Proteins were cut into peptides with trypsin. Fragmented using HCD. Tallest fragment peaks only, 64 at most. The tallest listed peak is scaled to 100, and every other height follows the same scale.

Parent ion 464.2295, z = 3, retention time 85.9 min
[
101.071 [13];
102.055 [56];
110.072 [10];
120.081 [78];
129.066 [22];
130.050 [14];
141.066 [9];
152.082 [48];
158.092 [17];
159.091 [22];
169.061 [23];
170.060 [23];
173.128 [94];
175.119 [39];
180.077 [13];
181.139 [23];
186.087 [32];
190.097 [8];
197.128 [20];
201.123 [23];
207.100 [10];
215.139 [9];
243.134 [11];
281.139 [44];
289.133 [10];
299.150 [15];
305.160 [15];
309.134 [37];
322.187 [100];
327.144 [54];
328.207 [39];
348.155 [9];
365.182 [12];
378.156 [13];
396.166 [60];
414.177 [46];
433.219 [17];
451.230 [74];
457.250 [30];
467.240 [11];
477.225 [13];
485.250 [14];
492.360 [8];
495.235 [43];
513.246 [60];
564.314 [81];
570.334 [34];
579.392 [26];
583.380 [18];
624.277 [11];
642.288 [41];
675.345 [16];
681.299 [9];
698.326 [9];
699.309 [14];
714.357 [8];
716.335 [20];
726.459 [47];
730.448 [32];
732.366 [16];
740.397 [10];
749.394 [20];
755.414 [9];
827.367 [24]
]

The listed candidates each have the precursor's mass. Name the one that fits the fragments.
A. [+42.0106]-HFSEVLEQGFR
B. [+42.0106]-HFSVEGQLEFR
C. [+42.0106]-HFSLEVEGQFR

Option: B; peptide: [+42.0106]-HFSVEGQLEFR. The b and y ions that match come to 7 for A, 12 for B and 5 for C.

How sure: 0.99
Peak annotations: y1 175.119; y2 322.187; y3 451.230; y4 564.314; y6 749.394; b1 180.077; b2 327.144; b3 414.177; b4 513.246; b5 642.288; b6 699.309; b7 827.367; y1-NH3 158.092; y2-NH3 305.160; y3-H2O 433.219; y5-NH3 675.345; y6-NH3 732.366; b2-H2O 309.134; b3-H2O 396.166; b4-H2O 495.235; b5-H2O 624.277; b6-H2O 681.299; a1 152.082; a2 299.150; a4 485.250; internal-GQ 186.087; internal-LE-CO 215.139; internal-LE 243.134; imm(Q) 101.071; imm(E) 102.055; imm(H) 110.072; imm(F) 120.081